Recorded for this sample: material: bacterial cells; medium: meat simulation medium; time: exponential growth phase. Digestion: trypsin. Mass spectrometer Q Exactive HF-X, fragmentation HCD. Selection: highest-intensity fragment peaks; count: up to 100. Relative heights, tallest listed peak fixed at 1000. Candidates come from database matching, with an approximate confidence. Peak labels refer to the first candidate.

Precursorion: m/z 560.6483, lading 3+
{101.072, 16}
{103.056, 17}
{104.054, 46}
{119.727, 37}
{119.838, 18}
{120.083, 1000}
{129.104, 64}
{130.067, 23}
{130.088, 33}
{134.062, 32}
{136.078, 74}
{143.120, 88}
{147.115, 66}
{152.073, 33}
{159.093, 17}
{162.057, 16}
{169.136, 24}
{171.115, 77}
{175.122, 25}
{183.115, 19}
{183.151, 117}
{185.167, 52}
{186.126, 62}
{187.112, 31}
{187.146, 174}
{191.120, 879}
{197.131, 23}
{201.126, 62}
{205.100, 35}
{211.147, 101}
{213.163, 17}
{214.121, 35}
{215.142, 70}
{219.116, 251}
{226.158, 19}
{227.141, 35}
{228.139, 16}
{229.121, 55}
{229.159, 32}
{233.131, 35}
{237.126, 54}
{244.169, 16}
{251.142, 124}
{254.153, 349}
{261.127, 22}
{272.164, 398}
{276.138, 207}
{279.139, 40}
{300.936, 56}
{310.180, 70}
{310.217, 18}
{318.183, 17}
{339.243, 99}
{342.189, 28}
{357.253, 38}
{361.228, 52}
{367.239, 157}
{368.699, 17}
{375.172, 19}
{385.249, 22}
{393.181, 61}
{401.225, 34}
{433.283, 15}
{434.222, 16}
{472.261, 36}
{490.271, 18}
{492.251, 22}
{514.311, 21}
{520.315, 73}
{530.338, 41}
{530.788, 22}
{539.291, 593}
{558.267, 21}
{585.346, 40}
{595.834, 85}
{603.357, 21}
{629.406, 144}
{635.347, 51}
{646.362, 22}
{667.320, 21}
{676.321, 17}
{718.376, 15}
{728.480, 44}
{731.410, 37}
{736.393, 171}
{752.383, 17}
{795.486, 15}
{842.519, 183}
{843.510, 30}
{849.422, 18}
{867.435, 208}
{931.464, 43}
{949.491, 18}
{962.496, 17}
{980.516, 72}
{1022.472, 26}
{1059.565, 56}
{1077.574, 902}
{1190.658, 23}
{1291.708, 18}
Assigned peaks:
mz,ion
147.115,y1 +K
433.283,y4 +TGK
520.315,y5 +S
635.347,y6 +D
736.393,y7 +T
368.699,y7^2
867.435,y8 +M
434.222,y8^2
980.516,y9 +L
1077.574,y10 +P
539.291,y10^2
1190.658,y11 +I
595.834,y11^2
1291.708,y12 +T
646.362,y12^2
731.410,y14^2 +GL
219.116,b2 +AF
276.138,b3 +G
490.271,b5 +LT
603.357,b6 +I
129.104,y1-H2O
130.088,y1-NH3
718.376,y7-H2O
849.422,y8-H2O
1059.565,y10-H2O
472.261,b5-H2O
585.346,b6-H2O
795.486,b8-H2O
191.120,a2
143.120,internal GL-CO
171.115,internal GL
183.151,internal IP-CO
186.126,internal GK
187.146,internal LT-CO
197.131,internal LT-H2O
205.100,internal FG
211.147,internal IP
215.142,internal LT
254.153,internal GLT-H2O
272.164,internal GLT
318.183,internal FGL
342.189,internal PLM
385.249,internal GLTI
558.267,internal PLMTD
104.054,imm(M)
120.083,imm(F)
ID: AFGLTIPLMTDSTGKK (99%)
Elemental formula: C75H126N18O23S; Theoretical neutral mass: 1678.8964 Da; Bonds covered: 12 of 15; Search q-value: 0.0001; Neutral mass: 1678.923 Da; Stretches of unproven order: A1-F2, T13-K15